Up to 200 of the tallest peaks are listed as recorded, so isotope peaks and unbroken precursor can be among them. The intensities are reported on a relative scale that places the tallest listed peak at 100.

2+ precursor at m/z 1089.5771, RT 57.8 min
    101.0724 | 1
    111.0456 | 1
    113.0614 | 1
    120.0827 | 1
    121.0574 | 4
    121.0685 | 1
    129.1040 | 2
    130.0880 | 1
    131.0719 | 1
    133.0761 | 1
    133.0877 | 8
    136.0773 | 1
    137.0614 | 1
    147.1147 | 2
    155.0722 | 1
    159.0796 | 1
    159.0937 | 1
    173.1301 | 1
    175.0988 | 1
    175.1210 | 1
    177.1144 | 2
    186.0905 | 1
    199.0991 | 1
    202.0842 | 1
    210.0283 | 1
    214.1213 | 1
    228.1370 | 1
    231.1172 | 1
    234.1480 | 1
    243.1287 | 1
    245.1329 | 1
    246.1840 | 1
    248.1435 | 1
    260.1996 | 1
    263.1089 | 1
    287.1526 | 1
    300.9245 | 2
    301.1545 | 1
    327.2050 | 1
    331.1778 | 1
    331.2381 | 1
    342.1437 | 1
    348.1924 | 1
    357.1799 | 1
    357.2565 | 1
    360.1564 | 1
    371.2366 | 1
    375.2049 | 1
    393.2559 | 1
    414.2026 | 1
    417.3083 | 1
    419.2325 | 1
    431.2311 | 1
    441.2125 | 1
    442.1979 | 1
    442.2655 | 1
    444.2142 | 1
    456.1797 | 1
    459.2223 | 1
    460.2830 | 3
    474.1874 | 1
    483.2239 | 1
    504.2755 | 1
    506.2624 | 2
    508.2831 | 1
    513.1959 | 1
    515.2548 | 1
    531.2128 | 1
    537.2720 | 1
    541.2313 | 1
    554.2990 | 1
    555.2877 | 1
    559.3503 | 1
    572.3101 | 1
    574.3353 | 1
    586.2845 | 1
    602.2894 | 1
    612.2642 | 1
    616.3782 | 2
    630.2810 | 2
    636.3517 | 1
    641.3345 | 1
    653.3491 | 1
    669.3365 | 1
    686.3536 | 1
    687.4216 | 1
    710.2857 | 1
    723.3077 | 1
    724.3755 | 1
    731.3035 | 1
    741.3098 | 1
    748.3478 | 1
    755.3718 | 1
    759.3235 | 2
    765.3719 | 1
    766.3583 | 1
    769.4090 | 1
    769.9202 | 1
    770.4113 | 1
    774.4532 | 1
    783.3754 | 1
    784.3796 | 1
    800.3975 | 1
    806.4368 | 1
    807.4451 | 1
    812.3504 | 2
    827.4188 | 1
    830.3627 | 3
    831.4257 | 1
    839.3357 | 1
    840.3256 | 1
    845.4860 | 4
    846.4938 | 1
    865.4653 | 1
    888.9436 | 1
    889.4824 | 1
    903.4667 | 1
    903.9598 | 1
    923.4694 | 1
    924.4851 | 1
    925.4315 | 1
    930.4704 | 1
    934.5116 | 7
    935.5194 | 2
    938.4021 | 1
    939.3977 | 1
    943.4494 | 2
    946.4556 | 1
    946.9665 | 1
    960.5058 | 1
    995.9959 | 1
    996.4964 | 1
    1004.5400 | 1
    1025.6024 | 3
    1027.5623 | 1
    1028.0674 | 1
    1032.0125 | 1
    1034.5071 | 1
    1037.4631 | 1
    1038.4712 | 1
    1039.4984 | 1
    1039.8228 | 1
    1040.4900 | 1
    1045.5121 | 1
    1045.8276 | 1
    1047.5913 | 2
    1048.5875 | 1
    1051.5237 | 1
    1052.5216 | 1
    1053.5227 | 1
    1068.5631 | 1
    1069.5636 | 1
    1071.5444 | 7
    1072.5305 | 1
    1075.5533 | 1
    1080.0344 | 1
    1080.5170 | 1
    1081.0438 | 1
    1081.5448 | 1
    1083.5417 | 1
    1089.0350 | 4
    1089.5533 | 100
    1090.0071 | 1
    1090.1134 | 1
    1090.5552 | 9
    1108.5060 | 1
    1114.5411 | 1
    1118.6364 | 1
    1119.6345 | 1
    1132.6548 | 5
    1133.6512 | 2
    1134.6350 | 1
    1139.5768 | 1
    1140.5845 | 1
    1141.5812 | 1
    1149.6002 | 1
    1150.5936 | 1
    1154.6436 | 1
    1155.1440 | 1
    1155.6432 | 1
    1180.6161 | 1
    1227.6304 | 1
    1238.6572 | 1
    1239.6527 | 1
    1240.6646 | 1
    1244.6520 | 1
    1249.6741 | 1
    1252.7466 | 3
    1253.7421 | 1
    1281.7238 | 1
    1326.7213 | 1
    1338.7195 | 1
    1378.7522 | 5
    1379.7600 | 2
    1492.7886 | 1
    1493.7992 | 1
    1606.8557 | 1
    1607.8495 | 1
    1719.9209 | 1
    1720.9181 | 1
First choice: GTSNVLNNPYALPIAFSANSK, probability 99%
Mods: none
Molecular formula: C97H152N26O31
Calculated mass: 2177.1117 Da
Error: +12.8 ppm
Intensity explained: 16%
Bonds covered: 15 of 20
Stretches of unproven order: G1-T2, S3-N4, P9-Y10, P13-I14, A15-F16
Explained peaks:
934.5116 → y9
1378.7522 → y13
1379.7600 → y13 isotope
935.5194 → y9 isotope
1047.5913 → y10
129.1040 → y1-H2O
506.2624 → y5
147.1147 → y1
783.3754 → b8-NH3
1606.8557 → y15
1118.6364 → y11
459.2223 → b5
724.3755 → y7
120.0827 → F immonium
1492.7886 → y14
419.2325 → y4
686.3536 → b7
800.3975 → b8
1607.8495 → y15 isotope
442.1979 → b5-NH3
136.0773 → Y immonium
572.3101 → b6
669.3365 → b7-NH3
1493.7992 → y14 isotope
1048.5875 → y10 isotope
431.2311 → a5
130.0880 → y1-NH3
1719.9209 → y16
1119.6345 → y11 isotope
360.1564 → b4
1244.6520 → b12
555.2877 → b6-NH3
342.1437 → b4-H2O
348.1924 → y3
1227.6304 → b12-NH3
1114.5411 → b11-NH3
554.2990 → b6-H2O
1720.9181 → y16 isotope
784.3796 → b8-NH3 isotope
234.1480 → y2
441.2125 → b5-H2O
159.0796 → b2
301.1545 → internal SNV
327.2050 → internal NVL

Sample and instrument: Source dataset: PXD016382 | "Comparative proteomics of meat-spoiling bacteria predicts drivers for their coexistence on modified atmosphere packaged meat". The protein sample was treated with trypsin for digestion. Fragmentation was carried out by HCD, with Q Exactive HF-X as the instrument.